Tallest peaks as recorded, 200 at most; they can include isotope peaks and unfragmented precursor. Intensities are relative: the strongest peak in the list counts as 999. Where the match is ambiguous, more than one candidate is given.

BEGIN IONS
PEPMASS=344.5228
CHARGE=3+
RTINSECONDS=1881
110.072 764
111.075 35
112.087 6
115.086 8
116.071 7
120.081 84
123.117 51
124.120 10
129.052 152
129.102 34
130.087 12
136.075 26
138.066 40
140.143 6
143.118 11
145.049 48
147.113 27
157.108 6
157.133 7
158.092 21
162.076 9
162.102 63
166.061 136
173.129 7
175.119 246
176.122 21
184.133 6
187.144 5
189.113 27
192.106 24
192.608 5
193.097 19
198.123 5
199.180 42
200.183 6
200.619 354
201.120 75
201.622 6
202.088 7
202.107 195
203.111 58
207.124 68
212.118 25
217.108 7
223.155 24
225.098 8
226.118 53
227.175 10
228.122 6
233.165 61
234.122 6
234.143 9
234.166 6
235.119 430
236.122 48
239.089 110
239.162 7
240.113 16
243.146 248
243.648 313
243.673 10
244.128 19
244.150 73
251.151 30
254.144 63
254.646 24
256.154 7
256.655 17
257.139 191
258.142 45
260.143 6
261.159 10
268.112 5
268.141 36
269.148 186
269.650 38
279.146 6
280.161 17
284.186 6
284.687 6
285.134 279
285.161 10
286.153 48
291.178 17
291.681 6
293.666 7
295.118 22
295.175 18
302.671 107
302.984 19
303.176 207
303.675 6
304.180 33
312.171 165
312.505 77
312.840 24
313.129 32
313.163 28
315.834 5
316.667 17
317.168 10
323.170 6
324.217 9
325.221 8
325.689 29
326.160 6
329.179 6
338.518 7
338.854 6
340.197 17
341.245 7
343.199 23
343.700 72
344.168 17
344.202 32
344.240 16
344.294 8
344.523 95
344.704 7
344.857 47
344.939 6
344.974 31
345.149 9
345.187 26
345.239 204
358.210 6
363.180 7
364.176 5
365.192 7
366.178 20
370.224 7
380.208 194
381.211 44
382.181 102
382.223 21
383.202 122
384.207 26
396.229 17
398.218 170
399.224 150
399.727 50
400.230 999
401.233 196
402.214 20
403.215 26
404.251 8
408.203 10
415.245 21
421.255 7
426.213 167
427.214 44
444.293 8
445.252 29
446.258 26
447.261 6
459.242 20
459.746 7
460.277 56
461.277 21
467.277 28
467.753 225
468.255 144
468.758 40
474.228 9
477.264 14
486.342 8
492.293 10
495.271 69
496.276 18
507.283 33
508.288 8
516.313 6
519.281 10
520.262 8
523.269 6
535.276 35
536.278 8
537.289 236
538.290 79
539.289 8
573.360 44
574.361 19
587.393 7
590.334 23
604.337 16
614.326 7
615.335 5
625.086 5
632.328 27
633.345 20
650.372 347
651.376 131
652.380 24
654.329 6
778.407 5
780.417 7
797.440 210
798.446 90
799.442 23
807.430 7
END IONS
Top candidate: PHFLHPQR (confident)
Calculated mass: 1030.5461 Da
Precursor error: +0.5 ppm
Intensity explained: 64%
Bonds covered: 7 of 7
Residues the ladder does not order: none
Assignments: 110.072: Imm-H, 111.075: Imm-H iso1, 112.087: Imm-R-NH3, 120.081: Imm-F, 157.108: y1-H2O, 158.092: y1-NH3, 175.119: y1, 176.122: y1 iso1, 192.106: y3-NH3++, 192.608: y3-NH3++ iso1, 198.123: int. PQ-CO, 200.619: y3++, 201.120: y3++ iso1, 201.622: y3++ iso2, 207.124: a2, 217.108: b2-H2O, 223.155: int. LH-CO, 226.118: int. PQ, 233.165: int. FL-CO, 234.166: int. FL-CO iso1, 235.119: b2, 236.122: b2 iso1, 251.151: int. LH, 257.139: int. HF-CO, 258.142: int. HF-CO iso1, 261.159: int. FL, 269.148: y4++, 269.650: y4++ iso1, 285.134: int. HF, 286.153: y2-NH3, 303.176: y2, 304.180: y2 iso1, 312.171: y7+++, 312.505: y7+++ iso1, 312.840: y7+++ iso2, 316.667: b5++, 317.168: b5++ iso1, 325.689: y5++, 338.518: precursor-H2O+++, 338.854: precursor-H2O+++ iso1, 344.523: precursor+++, 344.857: precursor+++ iso1, 364.176: b3-H2O, 365.192: b6++, 383.202: y3-NH3, 384.207: y3-NH3 iso1, 398.218: int. HFL, 400.230: y3, 401.233: y3 iso1, 459.242: y7-NH3++, 459.746: y7-NH3++ iso1, 467.277: a4, 467.753: y7++, 468.255: y7++ iso1, 468.758: y7++ iso2, 477.264: b4-H2O, 495.271: b4, 496.276: b4 iso1, 519.281: y4-H2O, 520.262: y4-NH3, 535.276: int. HFLH, 536.278: int. HFLH iso1, 537.289: y4, 538.290: y4 iso1, 539.289: y4 iso2, 604.337: a5, 632.328: b5, 633.345: y5-NH3, 650.372: y5, 651.376: y5 iso1, 652.380: y5 iso2, 780.417: y6-NH3, 797.440: y6, 798.446: y6 iso1, 799.442: y6 iso2

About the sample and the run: This sample is of Homo sapiens origin. These are HCD spectra.